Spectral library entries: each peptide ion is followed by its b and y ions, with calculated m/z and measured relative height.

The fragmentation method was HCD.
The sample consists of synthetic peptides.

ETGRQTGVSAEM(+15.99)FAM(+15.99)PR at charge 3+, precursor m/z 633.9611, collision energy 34
    175.119   17 y1
    231.098   3 b2
    245.626   2 y4++
    272.172   74 y2
    288.119   16 b3
    319.160   20 y5++
    392.678   8 y6++
    415.212   3 b8++
    419.207   36 y3
    444.220   12 b4
    457.199   3 y7++
    458.728   8 b9++
    490.244   82 y4
    494.246   5 b10++
    558.768   5 b11++
    572.279   7 b5
    614.278   3 y11++
    632.285   3 b12++
    637.313   100 y5
    673.326   8 b6
    730.348   58 b7
    784.348   44 y6
    829.416   63 b8
    835.393   5 y15++
    913.391   22 y7
    916.448   30 b9
    984.428   8 y8
    987.485   27 b10
    1071.460   10 y9
    1116.528   25 b11
    1227.550   5 y11
    1263.563   5 b12

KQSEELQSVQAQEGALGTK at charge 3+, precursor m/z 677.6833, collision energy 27
    147.113   7 y1
    248.160   6 y2
    257.161   4 b2
    301.643   1 b5++
    305.182   30 y3
    344.193   5 b3
    358.185   9 b6++
    402.217   8 y8++
    418.266   19 y4
    422.214   17 b7++
    437.735   9 y9++
    465.730   32 b8++
    473.235   7 b4
    489.303   7 y5
    501.764   21 y10++
    515.264   8 b9++
    546.325   59 y6
    551.299   8 y11++
    579.293   11 b10++
    594.815   2 y12++
    602.278   31 b5
    614.812   22 b11++
    658.844   3 y13++
    675.367   56 y7
    678.841   3 b12++
    715.362   44 b6
    743.363   6 b13++
    771.873   2 b14++
    803.426   54 y8
    807.392   2 b15++
    843.421   34 b7
    844.429   15 y16++
    863.934   2 b16++
    874.463   100 y9
    930.453   44 b8
    1002.521   95 y10
    1029.521   33 b9
    1101.590   8 y11
    1157.580   10 b10
    1188.622   13 y12
    1228.617   5 b11

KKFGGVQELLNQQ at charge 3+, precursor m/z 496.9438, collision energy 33
    129.102   41 b2++
    147.076   100 y1
    231.147   2 b4++
    257.197   7 b2
    259.658   4 b5++
    275.135   7 y2
    309.192   5 b6++
    373.221   7 b7++
    389.178   2 y3
    404.266   3 b3
    437.743   41 b8++
    461.287   2 b4
    494.285   73 b9++
    502.262   1 y4
    518.309   3 b5
    550.827   28 b10++
    607.848   15 b11++
    617.377   10 b6
    671.878   6 b12++
    745.436   5 b7
    874.478   9 b8
    987.562   11 b9
    1100.646   4 b10
    1214.689   1 b11